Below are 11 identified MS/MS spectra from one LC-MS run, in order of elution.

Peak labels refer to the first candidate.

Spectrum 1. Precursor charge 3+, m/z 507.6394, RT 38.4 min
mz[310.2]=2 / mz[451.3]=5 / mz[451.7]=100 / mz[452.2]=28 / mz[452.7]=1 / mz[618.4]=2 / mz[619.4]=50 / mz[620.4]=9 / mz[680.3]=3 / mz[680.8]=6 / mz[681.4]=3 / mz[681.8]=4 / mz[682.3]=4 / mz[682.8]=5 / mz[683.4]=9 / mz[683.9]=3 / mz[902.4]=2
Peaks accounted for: y(1)+ +K(tmtpro) 451.3 | y(3)+ +PA 619.4 | b(6)+ 902.4 | b(6)++ 451.7 | y(3)+ isotope 620.4
Possible peptides:
  (tmtpro)-RAPSADPAK(tmtpro), 90%
Modifications: a TMTpro tag on the N-terminus and a TMTpro tag on K9
Theoretical neutral mass: 1519.8968 Da
Residues whose order the peaks leave open: R1-D6, P7-A8

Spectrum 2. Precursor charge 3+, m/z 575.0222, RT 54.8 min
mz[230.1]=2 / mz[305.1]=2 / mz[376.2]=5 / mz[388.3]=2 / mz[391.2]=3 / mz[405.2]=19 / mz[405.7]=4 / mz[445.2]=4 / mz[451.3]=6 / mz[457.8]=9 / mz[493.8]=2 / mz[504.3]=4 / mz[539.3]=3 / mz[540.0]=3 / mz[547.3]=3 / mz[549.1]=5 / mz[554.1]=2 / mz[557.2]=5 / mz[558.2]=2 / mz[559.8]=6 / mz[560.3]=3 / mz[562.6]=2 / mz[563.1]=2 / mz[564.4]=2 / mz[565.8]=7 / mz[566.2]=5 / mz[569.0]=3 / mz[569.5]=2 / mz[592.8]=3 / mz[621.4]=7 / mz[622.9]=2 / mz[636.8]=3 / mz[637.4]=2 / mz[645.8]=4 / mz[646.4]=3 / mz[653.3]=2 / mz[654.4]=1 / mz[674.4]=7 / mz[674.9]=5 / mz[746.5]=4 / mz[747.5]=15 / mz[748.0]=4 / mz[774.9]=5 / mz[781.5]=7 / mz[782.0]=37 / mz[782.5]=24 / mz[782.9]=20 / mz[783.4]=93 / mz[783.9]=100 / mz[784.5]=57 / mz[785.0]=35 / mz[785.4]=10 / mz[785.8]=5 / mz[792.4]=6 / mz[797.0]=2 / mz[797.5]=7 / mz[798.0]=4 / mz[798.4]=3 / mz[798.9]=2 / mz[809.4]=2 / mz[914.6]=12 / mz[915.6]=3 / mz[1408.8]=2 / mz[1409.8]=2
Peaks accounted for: y(1)+ +K(tmtpro) 451.3 | y(3)+ +GI 621.4 | y(6)+ +PPV 914.6 | y(6)++ 457.8 | y(9)++ +GGR 592.8 | y(10)++ +Y 674.4 | b(1)+ +(tmtpro)-A 376.2 | b(2)+ +Y 539.3 | b(4)+ +GG 653.3 | b(5)+ +R 809.4 | b(5)++ 405.2 | b(10)++ 636.8 | y(2)-NH3+ 547.3 | b(5)-NH3+ 792.4 | y(6)+ isotope 915.6
Possible peptides:
  (tmtpro)-AYGGRPPVGIK(tmtpro), 90%
Modifications: a TMTpro tag on the N-terminus and a TMTpro tag on K11
Theoretical neutral mass: 1722.0438 Da
Residues whose order the peaks leave open: P6-V8, G9-I10

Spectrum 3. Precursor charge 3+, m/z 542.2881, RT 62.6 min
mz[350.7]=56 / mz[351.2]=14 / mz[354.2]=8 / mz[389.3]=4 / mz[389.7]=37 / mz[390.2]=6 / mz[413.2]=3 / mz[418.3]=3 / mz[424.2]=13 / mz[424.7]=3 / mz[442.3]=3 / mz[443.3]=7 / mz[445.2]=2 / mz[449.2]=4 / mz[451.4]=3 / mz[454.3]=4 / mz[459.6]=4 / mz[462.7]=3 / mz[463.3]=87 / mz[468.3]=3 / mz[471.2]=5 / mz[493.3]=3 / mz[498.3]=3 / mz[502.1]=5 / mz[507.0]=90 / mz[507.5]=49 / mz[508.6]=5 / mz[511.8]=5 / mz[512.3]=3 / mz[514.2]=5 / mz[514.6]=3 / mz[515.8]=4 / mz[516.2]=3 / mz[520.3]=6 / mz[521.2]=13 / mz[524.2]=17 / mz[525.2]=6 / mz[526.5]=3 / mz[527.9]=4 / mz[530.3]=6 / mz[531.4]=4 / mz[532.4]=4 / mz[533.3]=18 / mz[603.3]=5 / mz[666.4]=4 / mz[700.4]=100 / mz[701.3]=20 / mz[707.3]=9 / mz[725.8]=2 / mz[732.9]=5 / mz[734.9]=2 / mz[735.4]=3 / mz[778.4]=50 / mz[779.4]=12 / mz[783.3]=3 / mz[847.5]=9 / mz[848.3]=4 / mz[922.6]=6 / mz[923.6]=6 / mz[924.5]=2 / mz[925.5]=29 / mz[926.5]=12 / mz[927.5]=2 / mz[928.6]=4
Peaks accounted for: y(4)+ 532.4 | y(5)+ +A 603.3 | y(6)+ +P 700.4 | y(6)++ 350.7 | y(7)+ +F 847.5 | y(7)++ 424.2 | y(9)++ +EA 524.2 | b(2)+ +(tmtpro)-TT 507.5 | b(4)+ +AE 707.3 | b(5)+ +A 778.4 | b(5)++ 389.7 | b(6)+ +F 925.5 | b(6)++ 463.3 | b(2)+ isotope 508.6 | y(6)+ isotope 701.3 | b(5)+ isotope 779.4 | y(7)+ isotope 848.3 | b(6)+ isotope 926.5
Possible peptides:
  (tmtpro)-TTAEAFPADELR, 99%
Modifications: a TMTpro tag on the N-terminus
Theoretical neutral mass: 1623.8429 Da
Residues whose order the peaks leave open: T1-T2, D9-R12

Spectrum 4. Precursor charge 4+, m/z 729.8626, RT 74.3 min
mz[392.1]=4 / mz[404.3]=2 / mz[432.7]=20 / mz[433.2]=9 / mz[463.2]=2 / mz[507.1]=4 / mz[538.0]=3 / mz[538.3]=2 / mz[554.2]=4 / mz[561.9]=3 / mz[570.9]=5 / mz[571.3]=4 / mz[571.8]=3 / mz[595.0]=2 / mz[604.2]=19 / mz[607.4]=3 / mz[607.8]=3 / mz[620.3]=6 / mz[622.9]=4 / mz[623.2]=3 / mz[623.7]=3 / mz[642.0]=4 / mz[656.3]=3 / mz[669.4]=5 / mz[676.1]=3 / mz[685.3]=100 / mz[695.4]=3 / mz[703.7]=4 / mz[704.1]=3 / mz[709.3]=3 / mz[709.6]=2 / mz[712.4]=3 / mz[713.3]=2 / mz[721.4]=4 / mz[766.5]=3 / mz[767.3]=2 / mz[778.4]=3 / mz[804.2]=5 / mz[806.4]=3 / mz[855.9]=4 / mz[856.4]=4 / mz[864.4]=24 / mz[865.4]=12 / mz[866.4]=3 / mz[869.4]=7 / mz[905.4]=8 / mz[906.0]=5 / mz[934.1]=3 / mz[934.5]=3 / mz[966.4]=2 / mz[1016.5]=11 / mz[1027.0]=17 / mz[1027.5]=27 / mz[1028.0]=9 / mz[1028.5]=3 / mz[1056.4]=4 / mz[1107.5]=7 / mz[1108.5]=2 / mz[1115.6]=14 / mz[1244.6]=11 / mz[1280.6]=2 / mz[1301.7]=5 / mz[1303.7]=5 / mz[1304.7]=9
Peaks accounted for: y(3)+ +GC(cam)R 392.1 | y(4)+ +D 507.1 | y(5)+ +L 620.3 | y(7)+ +PF 864.4 | y(7)++ 432.7 | y(10)+ +GGE 1107.5 | b(1)+ +(tmtpro)-V 404.3 | b(12)++ 806.4 | b(15)++ +VVG 934.1 | b(17)++ +GE 1027.0 | b(17)+++ 685.3 | b(7)-NH3+ 1115.6 | b(14)+++ or y(11)++ 604.2 | y(7)+ isotope 865.4 | y(10)+ isotope 1108.5
Possible peptides:
  (tmtpro)-VEGYEIHHGVADVVGGEPFLDGC(cam)R, 99%
Modifications: a TMTpro tag on the N-terminus and carbamidomethylation on C23
Theoretical neutral mass: 2915.4197 Da
Residues whose order the peaks leave open: E2-D12, G16-E17, P18-F19, G22-R24

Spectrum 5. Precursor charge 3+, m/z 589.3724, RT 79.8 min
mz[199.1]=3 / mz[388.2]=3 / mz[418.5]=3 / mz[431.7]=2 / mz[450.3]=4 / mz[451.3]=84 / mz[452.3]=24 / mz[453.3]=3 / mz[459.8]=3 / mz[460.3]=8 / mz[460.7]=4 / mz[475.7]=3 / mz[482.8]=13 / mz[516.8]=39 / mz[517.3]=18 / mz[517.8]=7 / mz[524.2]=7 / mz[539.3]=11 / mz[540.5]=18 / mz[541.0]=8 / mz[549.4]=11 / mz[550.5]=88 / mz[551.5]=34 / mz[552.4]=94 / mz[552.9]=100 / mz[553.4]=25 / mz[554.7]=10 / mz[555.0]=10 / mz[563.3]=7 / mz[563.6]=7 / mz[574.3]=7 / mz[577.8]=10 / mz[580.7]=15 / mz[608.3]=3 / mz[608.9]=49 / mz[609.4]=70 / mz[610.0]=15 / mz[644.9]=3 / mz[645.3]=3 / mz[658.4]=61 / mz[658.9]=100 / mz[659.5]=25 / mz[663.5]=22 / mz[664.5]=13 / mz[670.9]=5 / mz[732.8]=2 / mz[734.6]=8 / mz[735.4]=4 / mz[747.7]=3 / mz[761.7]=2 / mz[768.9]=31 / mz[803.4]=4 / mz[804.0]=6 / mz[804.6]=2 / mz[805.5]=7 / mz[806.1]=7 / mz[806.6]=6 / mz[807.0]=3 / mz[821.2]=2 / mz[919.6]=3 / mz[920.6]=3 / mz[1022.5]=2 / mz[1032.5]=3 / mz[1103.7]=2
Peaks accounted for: y(1)+ +K(tmtpro) 451.3 | y(2)+ +V 550.5 | y(3)+ +I 663.5 | y(4)+ +A 734.6 | b(8)+ 919.6 | b(8)++ 460.3 | b(9)+ +L 1032.5 | b(9)++ 516.8 | b(10)+ +A 1103.7 | b(10)++ 552.4 | b(11)++ +I 608.9 | b(12)++ +V 658.4 | y(1)+ isotope 452.3 | y(2)+ isotope 551.5 | y(4)+ isotope 735.4
Possible peptides:
  (tmtpro)-ATGGTGLGLAIVK(tmtpro), 90%
Modifications: a TMTpro tag on the N-terminus and a TMTpro tag on K13
Theoretical neutral mass: 1765.0959 Da
Residues whose order the peaks leave open: A1-G8

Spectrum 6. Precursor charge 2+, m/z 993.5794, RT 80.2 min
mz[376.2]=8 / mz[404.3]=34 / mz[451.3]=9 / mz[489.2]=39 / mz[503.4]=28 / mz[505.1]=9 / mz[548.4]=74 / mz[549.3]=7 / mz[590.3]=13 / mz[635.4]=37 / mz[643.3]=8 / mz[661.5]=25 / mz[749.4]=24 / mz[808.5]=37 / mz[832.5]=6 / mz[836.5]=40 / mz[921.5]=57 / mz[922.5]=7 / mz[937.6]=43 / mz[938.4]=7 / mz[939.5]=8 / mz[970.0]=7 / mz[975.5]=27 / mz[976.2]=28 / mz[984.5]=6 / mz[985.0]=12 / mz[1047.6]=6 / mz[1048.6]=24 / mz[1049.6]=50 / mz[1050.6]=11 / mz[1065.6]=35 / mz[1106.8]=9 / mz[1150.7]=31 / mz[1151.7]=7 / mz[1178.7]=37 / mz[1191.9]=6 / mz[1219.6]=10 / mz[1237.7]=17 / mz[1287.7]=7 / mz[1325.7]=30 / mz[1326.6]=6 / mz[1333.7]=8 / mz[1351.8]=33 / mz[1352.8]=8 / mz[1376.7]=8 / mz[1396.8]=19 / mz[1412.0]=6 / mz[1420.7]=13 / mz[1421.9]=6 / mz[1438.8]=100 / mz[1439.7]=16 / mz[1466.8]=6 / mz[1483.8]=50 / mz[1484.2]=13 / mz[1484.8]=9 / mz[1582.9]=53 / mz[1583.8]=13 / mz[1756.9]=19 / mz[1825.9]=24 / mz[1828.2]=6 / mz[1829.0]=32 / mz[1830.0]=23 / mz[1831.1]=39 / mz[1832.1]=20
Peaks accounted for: y(1)+ +K(tmtpro) 451.3 | y(2)+ +P 548.4 | y(3)+ +S 635.4 | y(4)+ +N 749.4 | y(5)+ +S 836.5 | y(6)+ +T 937.6 | y(7)+ +Q 1065.6 | y(8)+ +L 1178.7 | y(9)+ +F 1325.7 | y(10)+ +A 1396.8 | y(11)+ +S 1483.8 | y(12)+ +V 1582.9 | b(1)+ +(tmtpro)-V 404.3 | b(2)+ +V 503.4 | b(3)+ +S 590.3 | b(4)+ +A 661.5 | b(5)+ +F 808.5 | b(6)+ +L 921.5 | b(7)+ +Q 1049.6 | b(8)+ +T 1150.7 | b(9)+ +S 1237.7 | b(10)+ +N 1351.8 | b(11)+ +S 1438.8 | y(7)-H2O+ 1047.6 | y(7)-NH3+ 1048.6 | y(11)-NH3+ 1466.8 | b(4)-H2O+ 643.3 | b(9)-H2O+ 1219.6 | b(10)-H2O+ 1333.7 | b(11)-H2O+ 1420.7 | a(1)+ 376.2 | precursor-H2O++ 984.5 | y(2)+ isotope 549.3 | b(6)+ isotope 922.5 | y(6)+ isotope 938.4 | b(7)+ isotope 1050.6 | b(8)+ isotope 1151.7 | y(9)+ isotope 1326.6 | b(10)+ isotope 1352.8 | b(11)+ isotope 1439.7 | y(12)+ isotope 1583.8
Possible peptides:
  (tmtpro)-VVSAFLQTSNSPK(tmtpro), 99%
Modifications: a TMTpro tag on the N-terminus and a TMTpro tag on K13
Theoretical neutral mass: 1985.1443 Da
Residues whose order the peaks leave open: none

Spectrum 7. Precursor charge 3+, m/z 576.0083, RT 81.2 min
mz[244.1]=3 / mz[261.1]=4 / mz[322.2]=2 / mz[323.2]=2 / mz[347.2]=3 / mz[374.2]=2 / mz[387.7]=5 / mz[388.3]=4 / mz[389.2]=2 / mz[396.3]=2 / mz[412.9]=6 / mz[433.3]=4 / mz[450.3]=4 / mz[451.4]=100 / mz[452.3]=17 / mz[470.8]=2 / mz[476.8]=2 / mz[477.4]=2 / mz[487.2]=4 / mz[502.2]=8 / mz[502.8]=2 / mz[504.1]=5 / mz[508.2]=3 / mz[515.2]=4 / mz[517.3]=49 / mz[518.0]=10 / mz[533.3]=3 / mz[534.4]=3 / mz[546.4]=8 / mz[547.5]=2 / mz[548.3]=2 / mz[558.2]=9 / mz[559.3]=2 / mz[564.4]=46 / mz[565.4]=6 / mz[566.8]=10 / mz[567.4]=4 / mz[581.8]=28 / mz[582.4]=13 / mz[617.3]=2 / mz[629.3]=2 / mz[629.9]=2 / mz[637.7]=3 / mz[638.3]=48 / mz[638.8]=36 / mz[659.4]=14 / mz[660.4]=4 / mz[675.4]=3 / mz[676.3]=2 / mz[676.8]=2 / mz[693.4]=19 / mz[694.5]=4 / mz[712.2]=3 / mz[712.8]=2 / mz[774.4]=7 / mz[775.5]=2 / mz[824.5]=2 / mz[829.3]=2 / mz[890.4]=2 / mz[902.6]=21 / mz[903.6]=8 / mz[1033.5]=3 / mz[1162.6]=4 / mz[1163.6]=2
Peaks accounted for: y(1)+ +K(tmtpro) 451.4 | y(2)+ +L 564.4 | y(3)+ +E 693.4 | y(3)++ 347.2 | y(4)+ +M 824.5 | y(4)++ 412.9 | y(5)++ +Q 476.8 | y(6)++ +D 534.4 | b(3)+ +(tmtpro)-QLL 659.4 | b(4)+ +D 774.4 | b(4)++ 387.7 | b(5)+ +Q 902.6 | b(6)+ +M 1033.5 | b(6)++ 517.3 | b(7)+ +E 1162.6 | b(8)++ +L 638.3 | y(3)-H2O+ 675.4 | b(6)-H2O++ 508.2 | b(7)++ or y(7)-H2O++ 581.8 | y(1)+ isotope 452.3 | y(2)+ isotope 565.4 | b(3)+ isotope 660.4 | y(3)-H2O+ isotope 676.3 | y(3)+ isotope 694.5 | b(4)+ isotope 775.5 | b(5)+ isotope 903.6
Possible peptides:
  (tmtpro)-QLLDQMELK(tmtpro), 99%
Modifications: a TMTpro tag on the N-terminus and a TMTpro tag on K9
Theoretical neutral mass: 1724.9992 Da
Residues whose order the peaks leave open: Q1-L3

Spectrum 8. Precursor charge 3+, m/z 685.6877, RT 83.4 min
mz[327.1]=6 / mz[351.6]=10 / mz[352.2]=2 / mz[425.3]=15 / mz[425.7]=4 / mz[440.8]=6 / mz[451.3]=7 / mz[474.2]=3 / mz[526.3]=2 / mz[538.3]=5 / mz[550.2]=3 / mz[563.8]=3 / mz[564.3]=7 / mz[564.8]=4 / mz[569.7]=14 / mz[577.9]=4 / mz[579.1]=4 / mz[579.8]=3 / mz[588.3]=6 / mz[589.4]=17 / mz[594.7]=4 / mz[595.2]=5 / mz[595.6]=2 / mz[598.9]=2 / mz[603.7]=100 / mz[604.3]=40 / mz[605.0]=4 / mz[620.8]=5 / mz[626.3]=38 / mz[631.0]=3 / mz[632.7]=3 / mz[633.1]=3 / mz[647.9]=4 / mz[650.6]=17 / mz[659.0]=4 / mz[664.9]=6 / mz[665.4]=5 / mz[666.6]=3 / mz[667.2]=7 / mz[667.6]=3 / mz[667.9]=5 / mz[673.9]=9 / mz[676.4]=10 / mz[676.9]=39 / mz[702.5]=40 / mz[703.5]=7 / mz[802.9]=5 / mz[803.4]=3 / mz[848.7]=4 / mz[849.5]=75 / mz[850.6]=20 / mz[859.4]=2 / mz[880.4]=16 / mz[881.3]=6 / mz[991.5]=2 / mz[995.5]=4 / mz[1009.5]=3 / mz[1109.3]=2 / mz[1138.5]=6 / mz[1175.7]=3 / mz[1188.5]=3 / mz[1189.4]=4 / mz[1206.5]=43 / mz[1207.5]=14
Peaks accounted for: y(4)+ 538.3 | y(8)+ 880.4 | y(8)++ 440.8 | y(9)+ +D 995.5 | y(11)+ +PN 1206.5 | y(11)++ 603.7 | b(3)+ +(tmtpro)-GLN 589.4 | b(4)+ +L 702.5 | b(4)++ 351.6 | b(5)+ +F 849.5 | b(5)++ 425.3 | b(8)+ +PND 1175.7 | b(8)++ 588.3 | y(11)-H2O+ 1188.5 | b(4)+ isotope 703.5 | b(5)+ isotope 850.6 | y(8)+ isotope 881.3 | y(11)+ isotope 1207.5
Possible peptides:
  (tmtpro)-GLNLFPNDPSGTDTFR, 90%
Modifications: a TMTpro tag on the N-terminus
Theoretical neutral mass: 2054.0394 Da
Residues whose order the peaks leave open: G1-N3, P6-N7, P9-T12, D13-R16

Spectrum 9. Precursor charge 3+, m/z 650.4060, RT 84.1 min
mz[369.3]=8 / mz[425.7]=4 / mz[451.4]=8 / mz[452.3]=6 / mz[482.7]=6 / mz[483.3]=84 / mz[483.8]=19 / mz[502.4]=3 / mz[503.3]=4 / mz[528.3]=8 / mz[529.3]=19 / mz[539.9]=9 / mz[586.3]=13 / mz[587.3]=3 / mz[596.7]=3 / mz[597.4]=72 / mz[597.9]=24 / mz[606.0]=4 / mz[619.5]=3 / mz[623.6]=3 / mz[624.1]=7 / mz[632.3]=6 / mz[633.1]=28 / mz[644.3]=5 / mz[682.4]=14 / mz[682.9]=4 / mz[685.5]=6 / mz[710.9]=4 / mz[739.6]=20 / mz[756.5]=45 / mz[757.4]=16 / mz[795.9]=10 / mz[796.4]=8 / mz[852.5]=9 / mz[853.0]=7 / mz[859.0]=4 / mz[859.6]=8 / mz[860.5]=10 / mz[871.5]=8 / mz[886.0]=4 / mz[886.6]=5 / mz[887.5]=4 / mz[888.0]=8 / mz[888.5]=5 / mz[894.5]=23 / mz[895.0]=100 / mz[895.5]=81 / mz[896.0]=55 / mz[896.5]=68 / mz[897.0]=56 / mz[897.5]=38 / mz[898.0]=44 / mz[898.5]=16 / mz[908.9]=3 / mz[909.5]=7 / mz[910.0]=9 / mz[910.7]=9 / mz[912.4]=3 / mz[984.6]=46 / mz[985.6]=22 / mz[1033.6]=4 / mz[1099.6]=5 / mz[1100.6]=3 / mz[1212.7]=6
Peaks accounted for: y(5)+ 529.3 | y(6)+ +G 586.3 | y(7)+ +V 685.5 | y(8)+ +A 756.5 | y(9)+ +D 871.5 | y(10)+ +L 984.6 | y(11)+ +D 1099.6 | y(12)+ +L 1212.7 | b(1)++ +(tmtpro)-K(tmtpro) 369.3 | b(2)++ +L 425.7 | b(3)++ +D 483.3 | b(4)++ +L 539.9 | b(5)++ +D 597.4 | b(6)++ +A 633.1 | b(7)++ +V 682.4 | b(8)++ +G 710.9 | b(9)++ +G 739.6 | b(10)++ +I 795.9 | b(11)++ +L 852.5 | b(12)++ +A 888.0 | y(6)+ isotope 587.3 | y(8)+ isotope 757.4 | y(10)+ isotope 985.6 | y(11)+ isotope 1100.6
Possible peptides:
  (tmtpro)-K(tmtpro)LDLDAVGGILAR, 99%
Modifications: a TMTpro tag on the N-terminus and a TMTpro tag on K1
Theoretical neutral mass: 1948.1966 Da
Residues whose order the peaks leave open: none

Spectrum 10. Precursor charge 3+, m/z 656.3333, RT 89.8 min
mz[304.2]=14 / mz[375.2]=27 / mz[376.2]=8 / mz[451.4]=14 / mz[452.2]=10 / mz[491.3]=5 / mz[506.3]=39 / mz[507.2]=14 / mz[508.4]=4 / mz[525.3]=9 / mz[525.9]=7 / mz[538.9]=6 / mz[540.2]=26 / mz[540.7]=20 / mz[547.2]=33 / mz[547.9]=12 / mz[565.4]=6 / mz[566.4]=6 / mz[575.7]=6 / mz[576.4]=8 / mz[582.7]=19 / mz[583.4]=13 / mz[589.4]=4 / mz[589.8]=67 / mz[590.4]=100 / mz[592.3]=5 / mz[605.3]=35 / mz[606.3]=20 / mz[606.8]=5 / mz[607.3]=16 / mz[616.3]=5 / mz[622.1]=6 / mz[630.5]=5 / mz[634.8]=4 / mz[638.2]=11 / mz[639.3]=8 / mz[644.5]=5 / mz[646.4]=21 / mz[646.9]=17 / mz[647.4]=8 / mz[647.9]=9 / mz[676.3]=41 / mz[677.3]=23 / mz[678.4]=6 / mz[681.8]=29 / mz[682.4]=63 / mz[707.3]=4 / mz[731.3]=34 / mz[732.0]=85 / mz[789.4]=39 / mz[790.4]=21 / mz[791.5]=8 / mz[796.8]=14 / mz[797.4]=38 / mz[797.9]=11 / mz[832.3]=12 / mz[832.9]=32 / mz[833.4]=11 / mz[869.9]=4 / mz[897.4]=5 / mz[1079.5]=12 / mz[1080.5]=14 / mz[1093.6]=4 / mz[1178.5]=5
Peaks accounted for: y(2)+ +ER 304.2 | y(3)+ +A 375.2 | y(4)+ +M 506.3 | y(5)+ +V 605.3 | y(6)+ +A 676.3 | y(7)+ +L 789.4 | y(10)++ +QDV 566.4 | b(1)+ +(tmtpro)-W 491.3 | b(2)+ +T 592.3 | b(3)+ +D 707.3 | b(6)+ +EQD 1079.5 | b(6)++ 540.2 | b(7)+ +V 1178.5 | b(7)++ 589.8 | b(8)++ +L 646.4 | b(9)++ +A 681.8 | b(10)++ +V 731.3 | b(11)++ +M 797.4 | b(12)++ +A 832.9 | y(3)+ isotope 376.2 | y(4)+ isotope 507.2 | y(6)+ isotope 677.3 | y(7)+ isotope 790.4
Possible peptides:
  (tmtpro)-WTDEQDVLAVMAER, 99%
Modifications: a TMTpro tag on the N-terminus
Theoretical neutral mass: 1965.9791 Da
Residues whose order the peaks leave open: Q5-D6, E13-R14

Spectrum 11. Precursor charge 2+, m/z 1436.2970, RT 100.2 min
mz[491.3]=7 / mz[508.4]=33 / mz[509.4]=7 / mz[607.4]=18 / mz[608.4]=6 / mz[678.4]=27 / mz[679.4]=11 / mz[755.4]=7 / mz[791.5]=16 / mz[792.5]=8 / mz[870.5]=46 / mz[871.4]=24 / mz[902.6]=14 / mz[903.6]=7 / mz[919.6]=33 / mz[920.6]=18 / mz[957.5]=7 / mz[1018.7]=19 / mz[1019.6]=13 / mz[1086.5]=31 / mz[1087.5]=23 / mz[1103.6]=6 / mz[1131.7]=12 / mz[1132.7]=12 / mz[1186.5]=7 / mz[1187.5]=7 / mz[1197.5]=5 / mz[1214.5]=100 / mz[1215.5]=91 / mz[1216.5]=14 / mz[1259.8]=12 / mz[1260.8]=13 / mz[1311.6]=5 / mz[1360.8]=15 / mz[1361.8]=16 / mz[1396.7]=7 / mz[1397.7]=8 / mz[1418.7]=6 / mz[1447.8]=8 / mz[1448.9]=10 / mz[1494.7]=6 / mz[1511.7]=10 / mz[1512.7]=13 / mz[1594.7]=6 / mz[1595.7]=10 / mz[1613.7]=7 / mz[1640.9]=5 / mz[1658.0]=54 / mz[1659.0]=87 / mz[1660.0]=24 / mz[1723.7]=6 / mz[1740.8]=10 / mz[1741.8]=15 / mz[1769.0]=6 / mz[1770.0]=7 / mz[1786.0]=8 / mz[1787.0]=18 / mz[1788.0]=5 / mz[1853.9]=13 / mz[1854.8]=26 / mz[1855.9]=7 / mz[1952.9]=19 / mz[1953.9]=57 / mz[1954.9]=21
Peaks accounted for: y(2)+ +GK(tmtpro) 508.4 | y(3)+ +V 607.4 | y(4)+ +A 678.4 | y(5)+ +L 791.5 | y(6)+ +Q 919.6 | y(7)+ +V 1018.7 | y(8)+ +L 1131.7 | y(9)+ +Q 1259.8 | y(10)+ +T 1360.8 | y(11)+ +S 1447.8 | y(13)+ +PL 1658.0 | y(14)+ +Q 1786.0 | b(3)+ +(tmtpro)-WTY 755.4 | b(4)+ +D 870.5 | b(5)+ +S 957.5 | b(6)+ +E 1086.5 | b(7)+ +Q 1214.5 | b(8)+ +P 1311.6 | b(10)+ +LS 1511.7 | b(12)+ +TQ 1740.8 | b(13)+ +L 1853.9 | b(14)+ +V 1952.9 | y(6)-NH3+ 902.6 | y(13)-NH3+ 1640.9 | y(14)-NH3+ 1769.0 | b(7)-NH3+ 1197.5 | b(10)-NH3+ 1494.7 | b(11)-H2O+ 1594.7 | b(11)-NH3+ 1595.7 | b(12)-NH3+ 1723.7 | a(7)+ 1186.5 | a(9)+ 1396.7 | y(2)+ isotope 509.4 | y(3)+ isotope 608.4 | y(4)+ isotope 679.4 | y(5)+ isotope 792.5 | b(4)+ isotope 871.4 | y(6)-NH3+ isotope 903.6 | y(6)+ isotope 920.6 | y(7)+ isotope 1019.6 | b(6)+ isotope 1087.5 | b(7)+ isotope 1215.5 | y(10)+ isotope 1361.8 | y(14)-NH3+ isotope 1770.0
Possible peptides:
  (tmtpro)-WTYDSEQPLSTQLVQLAVGK(tmtpro), 99%
Modifications: a TMTpro tag on the N-terminus and a TMTpro tag on K20
Theoretical neutral mass: 2870.5675 Da
Residues whose order the peaks leave open: W1-Y3, G19-K20

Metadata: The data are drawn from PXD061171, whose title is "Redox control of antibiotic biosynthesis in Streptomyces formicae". Species of origin: Streptomyces formicae. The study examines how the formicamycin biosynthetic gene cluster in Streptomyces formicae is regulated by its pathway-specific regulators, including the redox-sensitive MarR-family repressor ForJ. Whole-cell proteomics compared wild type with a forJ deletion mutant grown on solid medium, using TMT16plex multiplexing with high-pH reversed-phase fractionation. Digested with trypsin. The measurements used Orbitrap Eclipse as the mass spectrometer and CID for fragmentation. Fragment masses are of low resolution, good to about 0.5 m/z.